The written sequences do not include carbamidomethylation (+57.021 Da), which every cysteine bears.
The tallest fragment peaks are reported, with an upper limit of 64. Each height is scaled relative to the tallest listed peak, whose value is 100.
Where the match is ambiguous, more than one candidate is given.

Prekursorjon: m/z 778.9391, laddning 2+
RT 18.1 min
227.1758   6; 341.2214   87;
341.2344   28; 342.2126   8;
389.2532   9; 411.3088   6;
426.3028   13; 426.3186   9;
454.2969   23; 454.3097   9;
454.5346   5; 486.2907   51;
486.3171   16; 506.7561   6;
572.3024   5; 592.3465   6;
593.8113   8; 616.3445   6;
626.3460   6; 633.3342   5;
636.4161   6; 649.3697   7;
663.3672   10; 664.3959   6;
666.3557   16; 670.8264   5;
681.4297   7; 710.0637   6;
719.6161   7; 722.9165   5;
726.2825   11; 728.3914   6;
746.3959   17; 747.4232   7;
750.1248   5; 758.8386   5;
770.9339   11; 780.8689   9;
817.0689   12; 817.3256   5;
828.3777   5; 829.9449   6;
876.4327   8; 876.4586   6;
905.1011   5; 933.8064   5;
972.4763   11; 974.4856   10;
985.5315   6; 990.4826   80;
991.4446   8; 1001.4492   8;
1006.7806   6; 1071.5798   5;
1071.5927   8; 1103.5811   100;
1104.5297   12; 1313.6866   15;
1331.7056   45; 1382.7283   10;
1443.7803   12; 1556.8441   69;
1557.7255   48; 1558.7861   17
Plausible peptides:
* ILNILNENFPELK (99%)
Cleavages seen: 7 of 12 | Neutral mass: 1555.864 Da
Identified fragments: 486.2907 is y4; 876.4586 is y7; 990.4826 is y8; 1103.5811 is y9; 1443.7803 is y12; 227.1758 is b2; 341.2214 is b3; 454.2969 is b4; 681.4297 is b6; 1071.5798 is b9; 616.3445 is y5-NH3; 972.4763 is y8-H2O; 1313.6866 is y11-NH3; 664.3959 is b6-NH3

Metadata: Cleaved with trypsin. Instrument: autoflex, CID.